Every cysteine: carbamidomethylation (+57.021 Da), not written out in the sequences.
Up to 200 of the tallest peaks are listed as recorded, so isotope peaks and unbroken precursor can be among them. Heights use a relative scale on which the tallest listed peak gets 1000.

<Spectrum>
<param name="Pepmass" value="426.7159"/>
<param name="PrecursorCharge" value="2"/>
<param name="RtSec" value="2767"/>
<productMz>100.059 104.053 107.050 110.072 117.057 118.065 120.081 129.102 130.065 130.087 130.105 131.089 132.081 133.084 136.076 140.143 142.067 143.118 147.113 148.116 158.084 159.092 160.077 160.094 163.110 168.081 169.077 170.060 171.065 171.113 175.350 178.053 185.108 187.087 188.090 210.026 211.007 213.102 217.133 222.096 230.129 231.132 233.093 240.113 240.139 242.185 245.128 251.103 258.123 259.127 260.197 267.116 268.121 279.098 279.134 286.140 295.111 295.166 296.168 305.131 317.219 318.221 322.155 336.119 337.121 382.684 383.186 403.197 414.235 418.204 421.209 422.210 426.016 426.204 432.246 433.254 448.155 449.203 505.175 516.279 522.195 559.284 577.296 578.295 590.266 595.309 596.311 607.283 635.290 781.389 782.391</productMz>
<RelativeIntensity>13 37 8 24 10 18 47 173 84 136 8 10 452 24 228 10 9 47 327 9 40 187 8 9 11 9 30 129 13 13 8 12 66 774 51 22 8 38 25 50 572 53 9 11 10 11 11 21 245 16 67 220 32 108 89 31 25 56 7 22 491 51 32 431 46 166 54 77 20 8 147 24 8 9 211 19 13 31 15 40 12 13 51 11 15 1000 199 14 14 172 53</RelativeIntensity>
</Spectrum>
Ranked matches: {"AWYDGLK": 0.99}
Modified residues: none
Elemental formula: C41H57N9O11
Calculated mass: 851.4178 Da
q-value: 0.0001
Order not shown by the fragments: none
Annotated peaks:
129.10  y1-H2O
130.09  y1-NH3
130.11  y1-H2O isotope
131.09  y1-NH3 isotope
136.08  immonium Y
143.12  internal-GL-CO
147.11  y1
148.12  y1 isotope
159.09  immonium W
160.09  immonium W isotope
171.11  internal-GL
230.13  a2
231.13  a2 isotope
240.11  b2-H2O
242.19  y2-H2O
251.10  internal-YD-CO
258.12  b2
259.13  b2 isotope
260.20  y2
279.10  internal-YD
286.14  internal-DGL
317.22  y3
318.22  y3 isotope
336.12  internal-YDG
337.12  internal-YDG isotope
382.68  y6-NH3^2
383.19  y6-NH3^2 isotope
414.24  y4-H2O
418.20  precursor-NH3^2
432.25  y4
449.20  internal-YDGL
522.20  internal-WYDG
577.30  y5-H2O
578.30  y5-H2O isotope
595.31  y5
596.31  y5 isotope
781.39  y6
782.39  y6 isotope

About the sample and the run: Digestion enzyme: trypsin. How were the spectra acquired? On Q Exactive, using HCD.